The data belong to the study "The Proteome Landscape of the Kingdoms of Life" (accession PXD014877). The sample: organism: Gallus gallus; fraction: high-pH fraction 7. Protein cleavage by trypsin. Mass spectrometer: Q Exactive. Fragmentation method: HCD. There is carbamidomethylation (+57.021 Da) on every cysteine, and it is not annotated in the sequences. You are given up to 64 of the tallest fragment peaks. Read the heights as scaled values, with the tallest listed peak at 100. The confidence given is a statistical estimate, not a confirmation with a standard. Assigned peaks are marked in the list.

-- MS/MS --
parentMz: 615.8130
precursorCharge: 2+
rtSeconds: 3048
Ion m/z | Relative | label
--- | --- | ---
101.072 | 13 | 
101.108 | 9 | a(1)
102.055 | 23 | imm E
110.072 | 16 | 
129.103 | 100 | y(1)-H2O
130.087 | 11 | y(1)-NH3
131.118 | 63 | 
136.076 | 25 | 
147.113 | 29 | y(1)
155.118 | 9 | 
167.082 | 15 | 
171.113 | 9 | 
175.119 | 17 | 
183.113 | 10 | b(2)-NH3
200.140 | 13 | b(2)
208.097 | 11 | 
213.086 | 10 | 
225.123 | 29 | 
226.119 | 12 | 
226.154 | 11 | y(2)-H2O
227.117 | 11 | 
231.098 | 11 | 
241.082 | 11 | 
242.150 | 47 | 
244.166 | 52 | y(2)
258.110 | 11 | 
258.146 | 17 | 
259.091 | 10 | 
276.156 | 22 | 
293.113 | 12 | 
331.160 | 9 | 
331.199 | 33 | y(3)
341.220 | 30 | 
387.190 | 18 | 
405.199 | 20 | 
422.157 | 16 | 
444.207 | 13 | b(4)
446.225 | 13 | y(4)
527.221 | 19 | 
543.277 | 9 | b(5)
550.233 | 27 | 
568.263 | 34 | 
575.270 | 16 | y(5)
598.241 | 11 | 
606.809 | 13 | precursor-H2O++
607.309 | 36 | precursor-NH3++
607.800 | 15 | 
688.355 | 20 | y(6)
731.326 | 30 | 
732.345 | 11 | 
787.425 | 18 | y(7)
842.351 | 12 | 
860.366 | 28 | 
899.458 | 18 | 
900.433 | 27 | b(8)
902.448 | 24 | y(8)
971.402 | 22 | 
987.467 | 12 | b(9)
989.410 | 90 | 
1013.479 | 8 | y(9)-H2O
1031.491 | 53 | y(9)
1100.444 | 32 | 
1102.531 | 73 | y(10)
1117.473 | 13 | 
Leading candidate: KAEDVLEDSPK
Certainty: 0.99
Alternative assignments: none close
PTMs: none
Molecular formula: C52H87N13O21
Calculated monoisotopic mass: 1229.6139 Da
Precursor error: -2.0 ppm
Matched intensity: 43%
Backbone bonds with an ion: 10 of 10
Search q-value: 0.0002
Organism: Gallus gallus
Order taken from the database: none
Looks chimeric with: LQEEYYEEK (2+), giving 242.15 is b(2); 276.16 is y(2); 405.20 is y(3); 568.26 is y(4); 731.33 is y(5); 860.37 is y(6); 989.41 is y(7); 1117.47 is y(8)